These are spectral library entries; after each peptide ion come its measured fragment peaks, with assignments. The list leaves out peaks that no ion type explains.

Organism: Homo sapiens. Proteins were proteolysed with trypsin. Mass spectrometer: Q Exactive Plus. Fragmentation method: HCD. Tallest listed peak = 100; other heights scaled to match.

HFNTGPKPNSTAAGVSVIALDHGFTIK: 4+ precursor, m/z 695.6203
774.883 100.0 (b16-H2O++)
1001.543 90.8 (y9)
690.836 72.4 (b14++)
1114.623 61.0 (y10)
817.419 59.5 (y7)
930.504 57.7 (y8)
702.391 53.2 (y6)
285.134 50.1 (b2)
784.392 48.5 (b16++ M+1)
783.888 43.1 (b16++)
662.322 40.7 (b13++)
740.372 39.3 (b15++)
824.411 33.3 (b17-H2O++)
110.071 33.2 (immonium H)
147.113 31.1 (y1)
257.139 30.4 (a2)
557.244 29.3 (b5)
1300.724 28.6 (y12)
129.102 27.6 (y1-H2O)
626.809 23.8 (b12++)
557.822 23.6 (y10++)
501.277 22.9 (y9++)
565.343 22.6 (y5)
782.392 20.5 (b7)
682.333 19.9 (b14-NH3++)
465.756 18.3 (y8++)
833.429 16.3 (b17++)
381.167 16.2 (b3-H2O)
130.086 15.7 (y1-NH3)
226.155 15.2 (internal PK)
500.227 14.9 (b4)
681.832 14.8 (b14-H2O++)
399.178 14.4 (b3)
522.928 14.3 (b16+++)
212.102 14.2 (internal PN)
654.305 13.8 (b6)
983.528 13.8 (y9-H2O)
351.700 12.9 (y6++)
653.311 12.3 (b13-H2O++)
731.860 10.6 (b15-NH3++)
881.474 10.1 (y26+++)
185.128 9.8 (internal IA)
260.198 9.6 (y2)
889.968 9.5 (b18++)
617.802 9.4 (b12-H2O++)
460.897 8.6 (b14+++)
Assignment confidence: 99%

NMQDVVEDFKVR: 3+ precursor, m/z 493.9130
793.417 100.0 (y6)
892.490 79.3 (y7)
664.377 55.1 (y5)
609.312 52.2 (y10-NH3++)
218.096 43.7 (a2)
549.353 35.7 (y4)
608.819 35.5 (y10-H2O++)
446.749 34.3 (y7++)
175.118 28.5 (y1)
553.796 25.7 (y9++)
991.558 21.4 (y8)
274.187 21.1 (y2)
402.284 19.1 (y3)
120.080 18.2 (immonium F)
343.160 16.8 (internal QDV)
275.178 16.2 (y4++)
397.210 14.9 (y6++)
244.093 14.0 (internal QD)
775.414 13.9 (y6-H2O)
187.108 13.8 (internal DV-CO)
229.118 12.8 (internal VE)
646.377 12.6 (y5-H2O)
215.103 12.3 (internal DV)
496.292 9.1 (y8++)
617.814 8.8 (y10++)
1106.604 7.9 (y9)
332.688 7.4 (y5++)
201.122 7.0 (internal VE-CO)
104.053 6.7 (immonium M)
Assignment confidence: 99%